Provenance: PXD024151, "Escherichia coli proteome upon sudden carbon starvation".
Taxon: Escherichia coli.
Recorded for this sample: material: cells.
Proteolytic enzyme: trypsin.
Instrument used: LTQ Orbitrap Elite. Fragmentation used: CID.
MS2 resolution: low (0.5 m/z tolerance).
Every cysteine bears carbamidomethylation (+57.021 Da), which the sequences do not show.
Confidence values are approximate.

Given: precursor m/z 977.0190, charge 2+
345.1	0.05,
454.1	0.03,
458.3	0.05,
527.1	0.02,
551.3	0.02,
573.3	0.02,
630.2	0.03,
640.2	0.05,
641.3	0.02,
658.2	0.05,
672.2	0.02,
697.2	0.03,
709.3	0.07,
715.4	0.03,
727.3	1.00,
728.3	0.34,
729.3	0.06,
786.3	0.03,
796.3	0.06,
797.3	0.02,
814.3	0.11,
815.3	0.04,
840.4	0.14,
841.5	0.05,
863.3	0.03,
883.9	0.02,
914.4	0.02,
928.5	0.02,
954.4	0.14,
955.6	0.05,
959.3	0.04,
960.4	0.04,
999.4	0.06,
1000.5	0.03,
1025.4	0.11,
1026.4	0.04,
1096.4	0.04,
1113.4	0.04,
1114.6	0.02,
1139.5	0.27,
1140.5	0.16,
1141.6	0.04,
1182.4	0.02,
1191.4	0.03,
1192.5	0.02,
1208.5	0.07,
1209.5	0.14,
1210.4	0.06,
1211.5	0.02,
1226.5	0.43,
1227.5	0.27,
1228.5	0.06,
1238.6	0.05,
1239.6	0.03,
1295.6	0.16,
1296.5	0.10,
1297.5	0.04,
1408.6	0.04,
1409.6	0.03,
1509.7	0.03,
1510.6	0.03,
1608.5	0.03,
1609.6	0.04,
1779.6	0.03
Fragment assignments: {"y3 +AVR": 345.1, "y4 +I": 458.3, "y5 +D": 573.3, "y7 +PG": 727.3, "y8 +L": 840.4, "y9 +N": 954.4, "y10 +A": 1025.4, "y11 +N": 1139.5, "y12 +V": 1238.6, "y13 +G": 1295.6, "y14 +L": 1408.6, "y15 +T": 1509.7, "b6": 658.2, "b7 +G": 715.4, "b8 +V": 814.3, "b10 +NA": 999.4, "b11 +N": 1113.4, "b12 +L": 1226.5, "y7-H2O": 709.3, "b5-H2O": 527.1, "b6-H2O": 640.2, "b7-H2O": 697.2, "b8-H2O": 796.3, "b11-NH3": 1096.4, "b12-H2O": 1208.5, "b12-NH3": 1209.5, "a8": 786.3, "b6-H2O+i": 641.3, "y7+i": 728.3, "b8+i": 815.3, "y8+i": 841.5, "y9+i": 955.6, "b10+i": 1000.5, "y10+i": 1026.4, "y11+i": 1140.5, "b12-NH3+i": 1210.4, "b12+i": 1227.5, "y12+i": 1239.6, "y13+i": 1296.5, "y14+i": 1409.6, "y15+i": 1510.6}
Suggested sequence: DAAWTLGVNANLPGDIAVR
Est. probability: 99%
Alternative assignments: none in contention
Elemental formula: C86H137N25O27 | Precursor mass error: +6.1 ppm | Cleavages seen: 12 of 18 | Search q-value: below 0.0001 | Organism: Escherichia coli | Neutral mass: 1952.023 Da | Order not shown by the fragments: D1-W4, P13-G14, A17-R19